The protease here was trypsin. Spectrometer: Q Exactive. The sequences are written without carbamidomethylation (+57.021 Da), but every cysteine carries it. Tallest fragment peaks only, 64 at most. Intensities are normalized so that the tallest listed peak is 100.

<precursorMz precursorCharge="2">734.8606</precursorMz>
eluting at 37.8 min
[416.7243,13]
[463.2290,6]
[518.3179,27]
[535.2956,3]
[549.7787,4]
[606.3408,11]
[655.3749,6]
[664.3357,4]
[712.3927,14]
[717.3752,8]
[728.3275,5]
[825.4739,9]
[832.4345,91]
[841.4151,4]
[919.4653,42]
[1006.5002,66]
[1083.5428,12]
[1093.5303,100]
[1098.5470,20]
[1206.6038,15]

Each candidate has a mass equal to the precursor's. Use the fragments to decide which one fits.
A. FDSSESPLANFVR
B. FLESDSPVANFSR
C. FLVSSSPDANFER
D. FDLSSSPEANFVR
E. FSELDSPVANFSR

Answer: D (FDLSSSPEANFVR). The matched b and y ions number 3 for A, 0 for B, 0 for C, 8 for D and 0 for E.

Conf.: 99%
Marked peaks: y7^2 at 416.7243 | y4 at 535.2956 | y5 at 606.3408 | y6-H2O at 717.3752 | y7 at 832.4345 | y8 at 919.4653 | y9 at 1006.5002 | y10 at 1093.5303 | y11 at 1206.6038